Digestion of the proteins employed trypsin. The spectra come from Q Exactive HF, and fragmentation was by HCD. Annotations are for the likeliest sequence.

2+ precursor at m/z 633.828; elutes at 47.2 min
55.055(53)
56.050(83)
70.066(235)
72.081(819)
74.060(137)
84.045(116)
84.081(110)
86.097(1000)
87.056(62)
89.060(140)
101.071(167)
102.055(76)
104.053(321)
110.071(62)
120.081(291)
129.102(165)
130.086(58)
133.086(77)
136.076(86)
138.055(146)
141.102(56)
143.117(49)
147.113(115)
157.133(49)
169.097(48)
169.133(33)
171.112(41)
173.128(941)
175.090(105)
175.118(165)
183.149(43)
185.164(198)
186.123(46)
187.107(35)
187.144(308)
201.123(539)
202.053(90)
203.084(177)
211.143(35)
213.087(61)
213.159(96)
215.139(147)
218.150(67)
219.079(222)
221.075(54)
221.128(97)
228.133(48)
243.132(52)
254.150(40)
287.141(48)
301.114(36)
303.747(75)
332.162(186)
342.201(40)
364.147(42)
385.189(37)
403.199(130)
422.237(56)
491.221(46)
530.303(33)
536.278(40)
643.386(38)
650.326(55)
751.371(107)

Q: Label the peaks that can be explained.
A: 147.11 y1+ +K, 218.15 y2+ +A, 422.24 y4+ +GF, 536.28 y5+ +N, 650.33 y6+ +N, 751.37 y7+ +T, 201.12 b2+ +SI, 332.16 b3+ +M, 403.20 b4+ +A, 129.10 y1-H2O+, 130.09 y1-NH3+, 385.19 b4-H2O+, 173.13 a2+, 175.09 internal MA-CO, 187.14 internal IT-CO, 203.08 internal MA, 215.14 internal IT, 74.06 imm. T, 84.08 imm. K-NH3, 86.10 imm. L/I, 87.06 imm. N, 104.05 imm. M, 120.08 imm. F

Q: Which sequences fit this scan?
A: SIMAITNNGFAK [very strong]

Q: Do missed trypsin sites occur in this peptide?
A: None present.